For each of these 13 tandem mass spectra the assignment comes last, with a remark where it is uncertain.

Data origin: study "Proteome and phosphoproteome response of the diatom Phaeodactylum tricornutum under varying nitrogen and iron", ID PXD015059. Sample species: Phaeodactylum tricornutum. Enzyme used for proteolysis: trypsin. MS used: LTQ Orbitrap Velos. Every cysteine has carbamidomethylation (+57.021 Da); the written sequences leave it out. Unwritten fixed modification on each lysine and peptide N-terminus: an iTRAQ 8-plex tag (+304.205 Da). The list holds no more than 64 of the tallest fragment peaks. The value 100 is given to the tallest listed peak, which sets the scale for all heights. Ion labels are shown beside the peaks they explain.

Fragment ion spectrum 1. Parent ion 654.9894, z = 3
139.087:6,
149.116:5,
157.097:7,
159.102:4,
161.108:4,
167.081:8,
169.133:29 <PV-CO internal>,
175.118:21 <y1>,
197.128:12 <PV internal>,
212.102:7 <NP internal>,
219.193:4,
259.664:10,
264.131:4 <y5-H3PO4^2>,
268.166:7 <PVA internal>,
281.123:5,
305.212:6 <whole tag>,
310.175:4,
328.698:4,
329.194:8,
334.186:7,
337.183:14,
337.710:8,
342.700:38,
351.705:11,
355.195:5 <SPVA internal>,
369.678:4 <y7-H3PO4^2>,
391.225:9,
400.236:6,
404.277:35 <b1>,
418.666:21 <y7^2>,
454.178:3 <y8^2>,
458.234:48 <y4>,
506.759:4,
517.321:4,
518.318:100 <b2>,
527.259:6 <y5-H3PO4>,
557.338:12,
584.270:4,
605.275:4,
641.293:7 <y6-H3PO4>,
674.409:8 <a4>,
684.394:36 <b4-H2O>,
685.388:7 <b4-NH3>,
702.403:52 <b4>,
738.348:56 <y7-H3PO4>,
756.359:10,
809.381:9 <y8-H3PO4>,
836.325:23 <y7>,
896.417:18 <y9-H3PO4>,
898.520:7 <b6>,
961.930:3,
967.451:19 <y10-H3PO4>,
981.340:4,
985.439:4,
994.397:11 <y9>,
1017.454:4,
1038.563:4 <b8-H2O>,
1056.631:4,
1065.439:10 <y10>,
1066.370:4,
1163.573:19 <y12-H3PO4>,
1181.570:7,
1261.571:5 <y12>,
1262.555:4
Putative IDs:
1. VNPSPVASAPNS(+79.97)PADR | 99%
Precursor mass error: -2.6 ppm
Intensity explained: 72%

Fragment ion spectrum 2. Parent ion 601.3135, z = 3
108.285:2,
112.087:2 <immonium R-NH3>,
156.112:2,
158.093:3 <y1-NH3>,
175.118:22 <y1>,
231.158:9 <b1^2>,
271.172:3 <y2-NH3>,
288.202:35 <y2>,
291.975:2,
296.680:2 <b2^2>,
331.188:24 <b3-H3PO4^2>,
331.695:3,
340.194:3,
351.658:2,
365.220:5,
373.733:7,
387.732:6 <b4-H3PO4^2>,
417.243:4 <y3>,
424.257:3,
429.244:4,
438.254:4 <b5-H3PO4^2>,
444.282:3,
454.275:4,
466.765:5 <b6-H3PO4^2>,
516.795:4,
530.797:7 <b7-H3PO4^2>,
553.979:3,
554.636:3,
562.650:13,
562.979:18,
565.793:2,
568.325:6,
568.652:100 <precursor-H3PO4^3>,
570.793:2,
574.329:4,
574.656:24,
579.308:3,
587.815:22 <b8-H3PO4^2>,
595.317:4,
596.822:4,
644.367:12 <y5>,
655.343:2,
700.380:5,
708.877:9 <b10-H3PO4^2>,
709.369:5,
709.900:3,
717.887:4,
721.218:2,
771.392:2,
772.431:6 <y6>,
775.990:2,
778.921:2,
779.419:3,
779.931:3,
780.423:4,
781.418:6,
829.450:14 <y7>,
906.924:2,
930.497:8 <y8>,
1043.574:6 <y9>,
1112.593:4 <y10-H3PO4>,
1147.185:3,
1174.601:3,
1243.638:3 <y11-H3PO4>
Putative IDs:
1. RMS(+79.97)LTGQNIEIR | 99%
Precursor mass error: -2.1 ppm
Intensity explained: 63%

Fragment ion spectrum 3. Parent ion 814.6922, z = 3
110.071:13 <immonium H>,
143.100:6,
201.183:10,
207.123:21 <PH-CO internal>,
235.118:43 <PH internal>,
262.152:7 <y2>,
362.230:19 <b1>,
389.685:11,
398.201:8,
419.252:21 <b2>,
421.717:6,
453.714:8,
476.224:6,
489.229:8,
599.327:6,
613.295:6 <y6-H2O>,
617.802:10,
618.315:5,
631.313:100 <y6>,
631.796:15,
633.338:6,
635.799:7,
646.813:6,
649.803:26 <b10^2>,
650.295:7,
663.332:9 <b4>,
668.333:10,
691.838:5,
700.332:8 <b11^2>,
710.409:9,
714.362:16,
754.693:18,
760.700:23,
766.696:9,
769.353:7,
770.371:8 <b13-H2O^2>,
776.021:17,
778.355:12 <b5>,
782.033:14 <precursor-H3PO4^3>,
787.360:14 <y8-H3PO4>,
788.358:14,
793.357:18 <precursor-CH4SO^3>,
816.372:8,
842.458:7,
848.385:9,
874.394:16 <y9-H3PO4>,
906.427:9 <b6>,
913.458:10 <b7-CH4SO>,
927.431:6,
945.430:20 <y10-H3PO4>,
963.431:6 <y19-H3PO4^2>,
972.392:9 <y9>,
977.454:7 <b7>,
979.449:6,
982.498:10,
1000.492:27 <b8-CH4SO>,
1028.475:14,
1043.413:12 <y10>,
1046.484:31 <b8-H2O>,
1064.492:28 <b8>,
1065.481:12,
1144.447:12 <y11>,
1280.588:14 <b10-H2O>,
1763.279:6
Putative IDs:
1. GGPM(+15.99)DQASPHTASSS(+79.97)PSANSR | 90%
2. GGPM(+15.99)DQASPHTASS(+79.97)SPSANSR | 5%
Localization is not certain.
Precursor mass error: -1.5 ppm
Intensity explained: 62%

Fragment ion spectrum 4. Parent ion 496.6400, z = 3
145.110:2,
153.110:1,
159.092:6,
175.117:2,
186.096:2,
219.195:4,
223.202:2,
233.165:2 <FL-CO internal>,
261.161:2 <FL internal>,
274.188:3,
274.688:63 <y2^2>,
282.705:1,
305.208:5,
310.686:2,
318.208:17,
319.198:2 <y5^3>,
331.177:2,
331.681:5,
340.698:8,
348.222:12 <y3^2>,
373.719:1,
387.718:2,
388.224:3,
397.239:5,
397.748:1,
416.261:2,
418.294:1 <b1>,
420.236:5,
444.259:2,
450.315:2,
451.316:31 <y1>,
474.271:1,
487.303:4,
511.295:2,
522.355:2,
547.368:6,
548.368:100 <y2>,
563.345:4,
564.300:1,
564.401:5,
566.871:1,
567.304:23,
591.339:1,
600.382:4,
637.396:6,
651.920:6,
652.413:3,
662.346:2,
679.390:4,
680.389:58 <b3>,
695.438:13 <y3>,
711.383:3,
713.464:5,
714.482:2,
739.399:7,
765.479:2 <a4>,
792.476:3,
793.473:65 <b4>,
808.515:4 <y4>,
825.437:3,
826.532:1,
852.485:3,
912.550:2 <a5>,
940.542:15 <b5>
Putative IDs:
1. LDFLFPK | 98%
Precursor mass error: -1.8 ppm
Intensity explained: 66%

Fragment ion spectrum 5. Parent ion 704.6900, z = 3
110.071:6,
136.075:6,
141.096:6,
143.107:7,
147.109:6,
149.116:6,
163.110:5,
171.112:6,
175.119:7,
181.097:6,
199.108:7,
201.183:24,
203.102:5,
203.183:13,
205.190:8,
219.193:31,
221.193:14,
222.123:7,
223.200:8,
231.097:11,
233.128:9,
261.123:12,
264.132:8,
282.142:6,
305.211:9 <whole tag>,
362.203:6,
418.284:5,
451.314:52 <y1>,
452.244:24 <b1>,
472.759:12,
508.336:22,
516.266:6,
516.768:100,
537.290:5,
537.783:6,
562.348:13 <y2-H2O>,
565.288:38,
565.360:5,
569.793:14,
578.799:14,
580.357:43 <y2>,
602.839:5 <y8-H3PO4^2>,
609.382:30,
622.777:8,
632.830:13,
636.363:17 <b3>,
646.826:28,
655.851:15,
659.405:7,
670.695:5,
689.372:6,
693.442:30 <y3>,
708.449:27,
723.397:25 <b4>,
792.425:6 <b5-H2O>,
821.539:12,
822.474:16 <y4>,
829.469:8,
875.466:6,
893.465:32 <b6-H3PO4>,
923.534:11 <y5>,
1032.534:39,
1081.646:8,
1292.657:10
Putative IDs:
1. M(+15.99)IASST(+79.97)PTTELEK | 65%
2. M(+15.99)IASS(+79.97)TPTTELEK | 20%
3. M(+15.99)IASSTPT(+79.97)TELEK | 5%
Localization is not certain.

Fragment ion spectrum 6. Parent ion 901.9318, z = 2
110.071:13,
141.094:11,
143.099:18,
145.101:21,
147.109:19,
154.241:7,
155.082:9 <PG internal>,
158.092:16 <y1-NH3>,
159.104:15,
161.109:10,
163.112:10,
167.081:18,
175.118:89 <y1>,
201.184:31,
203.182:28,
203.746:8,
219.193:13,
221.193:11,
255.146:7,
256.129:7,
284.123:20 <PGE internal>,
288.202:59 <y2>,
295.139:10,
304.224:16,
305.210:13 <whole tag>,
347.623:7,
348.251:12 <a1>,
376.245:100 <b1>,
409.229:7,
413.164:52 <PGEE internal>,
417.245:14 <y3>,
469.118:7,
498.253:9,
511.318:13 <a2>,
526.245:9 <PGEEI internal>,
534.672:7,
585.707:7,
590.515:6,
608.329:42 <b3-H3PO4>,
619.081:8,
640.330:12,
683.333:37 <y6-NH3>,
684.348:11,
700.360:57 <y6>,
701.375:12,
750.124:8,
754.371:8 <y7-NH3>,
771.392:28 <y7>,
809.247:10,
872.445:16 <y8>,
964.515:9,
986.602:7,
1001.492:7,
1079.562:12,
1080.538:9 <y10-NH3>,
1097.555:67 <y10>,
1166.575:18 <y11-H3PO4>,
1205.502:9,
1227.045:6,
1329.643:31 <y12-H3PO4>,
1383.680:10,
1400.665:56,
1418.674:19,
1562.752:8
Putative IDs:
1. AYS(+79.97)PQTAPGEEIR | 99%
Precursor mass error: -3.5 ppm
Intensity explained: 58%

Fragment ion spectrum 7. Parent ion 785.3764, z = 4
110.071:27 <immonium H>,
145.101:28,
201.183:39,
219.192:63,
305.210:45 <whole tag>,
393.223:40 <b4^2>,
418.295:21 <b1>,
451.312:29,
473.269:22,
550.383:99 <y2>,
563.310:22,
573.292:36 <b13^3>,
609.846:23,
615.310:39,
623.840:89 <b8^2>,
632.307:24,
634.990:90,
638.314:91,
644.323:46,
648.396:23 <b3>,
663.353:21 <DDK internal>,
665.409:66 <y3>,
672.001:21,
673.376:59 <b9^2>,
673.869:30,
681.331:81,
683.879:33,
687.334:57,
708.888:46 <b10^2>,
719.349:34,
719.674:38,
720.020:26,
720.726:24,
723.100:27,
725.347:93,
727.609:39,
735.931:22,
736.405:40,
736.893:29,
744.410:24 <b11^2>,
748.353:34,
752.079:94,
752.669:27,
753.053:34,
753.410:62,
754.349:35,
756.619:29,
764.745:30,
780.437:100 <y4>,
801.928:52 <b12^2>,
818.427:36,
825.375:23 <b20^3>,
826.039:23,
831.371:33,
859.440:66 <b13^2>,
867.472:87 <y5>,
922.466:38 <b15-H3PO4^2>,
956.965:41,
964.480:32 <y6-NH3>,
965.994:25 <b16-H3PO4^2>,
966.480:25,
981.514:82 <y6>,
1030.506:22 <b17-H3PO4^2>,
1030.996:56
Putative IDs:
1. ITEHPNLHVAADDGS(+79.97)SENSDDKV | 60%
2. ITEHPNLHVAADDGSS(+79.97)ENSDDKV | 35%
Localization is not certain.

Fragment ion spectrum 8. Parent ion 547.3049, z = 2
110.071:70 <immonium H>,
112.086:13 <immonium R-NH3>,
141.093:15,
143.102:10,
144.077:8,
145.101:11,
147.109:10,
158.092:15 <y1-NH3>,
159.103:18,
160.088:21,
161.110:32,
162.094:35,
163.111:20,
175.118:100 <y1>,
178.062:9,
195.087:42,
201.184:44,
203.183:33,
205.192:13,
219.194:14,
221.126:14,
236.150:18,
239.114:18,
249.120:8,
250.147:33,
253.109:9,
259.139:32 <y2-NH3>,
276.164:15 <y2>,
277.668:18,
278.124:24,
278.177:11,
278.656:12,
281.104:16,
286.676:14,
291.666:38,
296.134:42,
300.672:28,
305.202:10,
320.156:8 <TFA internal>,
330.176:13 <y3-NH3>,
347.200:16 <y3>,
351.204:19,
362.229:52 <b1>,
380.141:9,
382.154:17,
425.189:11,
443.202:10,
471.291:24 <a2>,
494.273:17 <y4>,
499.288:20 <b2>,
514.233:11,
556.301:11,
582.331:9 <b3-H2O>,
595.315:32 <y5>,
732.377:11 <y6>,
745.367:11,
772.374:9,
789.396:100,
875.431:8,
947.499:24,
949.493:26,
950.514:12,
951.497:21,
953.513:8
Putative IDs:
1. GHTFATR | 99%
Precursor mass error: -2.8 ppm
Intensity explained: 32%

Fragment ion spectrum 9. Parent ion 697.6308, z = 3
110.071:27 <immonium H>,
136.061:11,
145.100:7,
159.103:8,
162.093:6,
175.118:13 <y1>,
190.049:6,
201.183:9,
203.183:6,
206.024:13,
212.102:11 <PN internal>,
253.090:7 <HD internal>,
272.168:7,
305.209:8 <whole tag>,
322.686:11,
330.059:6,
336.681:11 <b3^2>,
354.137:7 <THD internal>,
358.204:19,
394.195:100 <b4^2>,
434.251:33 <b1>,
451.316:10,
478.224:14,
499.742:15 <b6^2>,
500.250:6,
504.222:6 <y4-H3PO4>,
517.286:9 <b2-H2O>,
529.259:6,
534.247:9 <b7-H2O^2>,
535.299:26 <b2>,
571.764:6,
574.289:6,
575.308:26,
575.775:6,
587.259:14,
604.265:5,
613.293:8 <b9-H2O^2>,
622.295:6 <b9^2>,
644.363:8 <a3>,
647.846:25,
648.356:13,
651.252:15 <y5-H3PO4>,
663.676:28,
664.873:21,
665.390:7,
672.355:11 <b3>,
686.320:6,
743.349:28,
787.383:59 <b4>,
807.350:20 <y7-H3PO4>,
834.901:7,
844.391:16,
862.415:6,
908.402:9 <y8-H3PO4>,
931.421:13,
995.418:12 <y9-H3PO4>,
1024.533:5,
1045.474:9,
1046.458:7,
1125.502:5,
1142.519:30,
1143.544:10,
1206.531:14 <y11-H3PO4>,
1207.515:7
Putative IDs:
1. ETHDPNSTGVM(+15.99)ES(+79.97)MR | 75%
2. ETHDPNSTGVMES(+79.97)M(+15.99)R | 20%
Localization is not certain.

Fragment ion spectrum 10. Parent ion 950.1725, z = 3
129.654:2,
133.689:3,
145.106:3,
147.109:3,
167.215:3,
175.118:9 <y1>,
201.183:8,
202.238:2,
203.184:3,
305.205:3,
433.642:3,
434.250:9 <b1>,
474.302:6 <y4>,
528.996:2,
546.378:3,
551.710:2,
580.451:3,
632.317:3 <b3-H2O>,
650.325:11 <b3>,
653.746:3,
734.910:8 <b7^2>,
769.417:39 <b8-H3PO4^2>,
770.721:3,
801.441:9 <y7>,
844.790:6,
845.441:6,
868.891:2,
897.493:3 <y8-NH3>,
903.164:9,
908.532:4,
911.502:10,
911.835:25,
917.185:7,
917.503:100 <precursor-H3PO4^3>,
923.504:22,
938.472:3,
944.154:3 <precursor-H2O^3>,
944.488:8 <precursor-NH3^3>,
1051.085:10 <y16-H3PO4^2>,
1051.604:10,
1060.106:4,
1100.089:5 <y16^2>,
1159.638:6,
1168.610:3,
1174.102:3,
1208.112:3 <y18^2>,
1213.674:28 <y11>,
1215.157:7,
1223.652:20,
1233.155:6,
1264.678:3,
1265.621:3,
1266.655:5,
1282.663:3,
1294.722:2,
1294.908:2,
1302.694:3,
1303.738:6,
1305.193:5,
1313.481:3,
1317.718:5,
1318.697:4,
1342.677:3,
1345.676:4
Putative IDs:
1. ETDTRKES(+79.97)PTTLPTESVLR | 90%
Precursor mass error: +4.1 ppm
Intensity explained: 50%

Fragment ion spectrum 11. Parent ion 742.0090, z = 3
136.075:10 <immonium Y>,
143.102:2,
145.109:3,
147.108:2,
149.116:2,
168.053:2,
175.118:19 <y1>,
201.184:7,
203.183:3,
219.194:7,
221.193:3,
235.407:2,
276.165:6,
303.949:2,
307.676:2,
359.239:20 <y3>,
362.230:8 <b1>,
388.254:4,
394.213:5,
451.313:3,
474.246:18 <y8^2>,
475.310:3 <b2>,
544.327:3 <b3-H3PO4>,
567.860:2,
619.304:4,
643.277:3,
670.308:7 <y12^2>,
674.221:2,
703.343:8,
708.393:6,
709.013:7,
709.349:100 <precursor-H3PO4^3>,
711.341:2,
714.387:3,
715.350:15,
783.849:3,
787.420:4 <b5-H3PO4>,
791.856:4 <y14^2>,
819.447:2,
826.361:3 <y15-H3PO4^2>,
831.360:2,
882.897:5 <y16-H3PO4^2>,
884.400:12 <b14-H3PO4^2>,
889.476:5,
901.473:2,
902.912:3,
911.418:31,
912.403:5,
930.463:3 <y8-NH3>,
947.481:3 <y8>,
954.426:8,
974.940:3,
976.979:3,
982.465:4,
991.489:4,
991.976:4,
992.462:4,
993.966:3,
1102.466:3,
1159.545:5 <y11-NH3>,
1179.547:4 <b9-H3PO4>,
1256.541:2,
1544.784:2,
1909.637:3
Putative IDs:
1. GIS(+79.97)NEYGGDSTREDLAR | 90%
Precursor mass error: -2.7 ppm
Intensity explained: 53%

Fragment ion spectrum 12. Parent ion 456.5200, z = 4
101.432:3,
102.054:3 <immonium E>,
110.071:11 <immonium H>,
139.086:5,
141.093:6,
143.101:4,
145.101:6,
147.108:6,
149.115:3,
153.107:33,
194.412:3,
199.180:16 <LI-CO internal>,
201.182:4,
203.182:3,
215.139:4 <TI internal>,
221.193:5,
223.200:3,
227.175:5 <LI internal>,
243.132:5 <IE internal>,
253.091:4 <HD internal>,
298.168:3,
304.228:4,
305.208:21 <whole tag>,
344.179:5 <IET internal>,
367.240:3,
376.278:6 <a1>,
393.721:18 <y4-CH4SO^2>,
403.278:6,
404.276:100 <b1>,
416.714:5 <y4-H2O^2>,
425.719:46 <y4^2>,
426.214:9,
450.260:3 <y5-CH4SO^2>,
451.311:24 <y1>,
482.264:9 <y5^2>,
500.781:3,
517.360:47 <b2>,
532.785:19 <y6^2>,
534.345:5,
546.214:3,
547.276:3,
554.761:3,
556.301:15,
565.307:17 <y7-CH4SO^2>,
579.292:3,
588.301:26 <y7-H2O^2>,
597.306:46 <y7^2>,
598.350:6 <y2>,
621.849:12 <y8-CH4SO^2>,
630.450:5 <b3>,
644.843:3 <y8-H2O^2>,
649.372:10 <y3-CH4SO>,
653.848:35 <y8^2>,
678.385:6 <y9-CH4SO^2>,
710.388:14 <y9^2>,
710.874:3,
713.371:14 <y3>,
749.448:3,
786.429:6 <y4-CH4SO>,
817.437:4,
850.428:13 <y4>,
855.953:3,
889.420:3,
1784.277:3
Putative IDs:
1. VLIETIHDM(+15.99)K | 99%
Precursor mass error: +1.4 ppm
Intensity explained: 78%

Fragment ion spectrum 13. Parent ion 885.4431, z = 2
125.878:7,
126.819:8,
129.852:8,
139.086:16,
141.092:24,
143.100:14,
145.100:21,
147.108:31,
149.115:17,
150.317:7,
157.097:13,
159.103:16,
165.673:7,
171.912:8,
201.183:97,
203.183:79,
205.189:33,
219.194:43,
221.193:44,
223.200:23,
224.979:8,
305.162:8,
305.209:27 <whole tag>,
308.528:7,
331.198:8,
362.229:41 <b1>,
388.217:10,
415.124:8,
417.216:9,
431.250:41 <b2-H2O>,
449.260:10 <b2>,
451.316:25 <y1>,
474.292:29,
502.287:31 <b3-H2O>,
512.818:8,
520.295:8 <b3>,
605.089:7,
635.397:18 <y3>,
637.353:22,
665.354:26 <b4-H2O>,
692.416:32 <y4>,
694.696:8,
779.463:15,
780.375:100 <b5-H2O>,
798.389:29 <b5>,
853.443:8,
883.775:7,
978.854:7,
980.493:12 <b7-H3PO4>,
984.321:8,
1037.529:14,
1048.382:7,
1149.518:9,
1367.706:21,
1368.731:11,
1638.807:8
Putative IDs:
1. GSAYDLS(+79.97)GPSK | 75%
2. GS(+79.97)AYDLSGPSK | 25%
Localization is not certain.